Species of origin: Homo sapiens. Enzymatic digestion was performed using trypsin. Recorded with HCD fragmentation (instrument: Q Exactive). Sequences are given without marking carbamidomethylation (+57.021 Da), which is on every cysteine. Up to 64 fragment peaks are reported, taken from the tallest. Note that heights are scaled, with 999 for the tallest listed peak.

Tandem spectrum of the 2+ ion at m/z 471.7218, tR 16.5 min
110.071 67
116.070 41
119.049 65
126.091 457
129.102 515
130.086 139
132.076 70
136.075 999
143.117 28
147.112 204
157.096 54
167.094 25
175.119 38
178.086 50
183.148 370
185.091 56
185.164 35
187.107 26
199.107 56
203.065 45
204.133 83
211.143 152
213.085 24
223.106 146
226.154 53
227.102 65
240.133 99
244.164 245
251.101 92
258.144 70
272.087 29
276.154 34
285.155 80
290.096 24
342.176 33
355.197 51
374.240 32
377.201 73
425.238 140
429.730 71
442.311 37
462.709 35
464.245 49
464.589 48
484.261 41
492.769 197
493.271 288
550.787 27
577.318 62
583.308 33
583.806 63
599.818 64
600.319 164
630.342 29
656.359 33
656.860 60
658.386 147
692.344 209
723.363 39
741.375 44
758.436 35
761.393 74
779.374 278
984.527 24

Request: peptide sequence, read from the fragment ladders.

The neutral mass calculated from the precursor m/z 471.7218 and charge 2+ is 941.429 Da.

y series, read from the C-terminus, beginning at water plus a proton (19.018):
y1 147.112: +128.094 = K
y2 276.154: +129.042 = E
y3 377.201: +101.047 = T
y5 577.318: +200.117 = a gap, perhaps L/I + S, or T + V
y6 692.344: +115.026 = D
y7 779.374: +87.030 = S
From the last y ion to the whole peptide (MH+): 163.06 = Y

Partial sequence: YSD(200.117 Da)TEK.

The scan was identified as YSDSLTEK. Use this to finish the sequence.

200.117 Da is SL, whose residues add up to 200.116.
Total: 941.434 Da calculated, 941.429 Da from the precursor.

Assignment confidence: secure
Explained peaks:
imm Y 136.075
y1-18 129.102
y7 779.374
y6 692.344
y1 147.112
a2 223.106
y1-17 130.086
b2 251.101
y3 377.201
y2-18 258.144
y5 577.318
y2 276.154
SDS-18 internal 272.087
SDS internal 290.096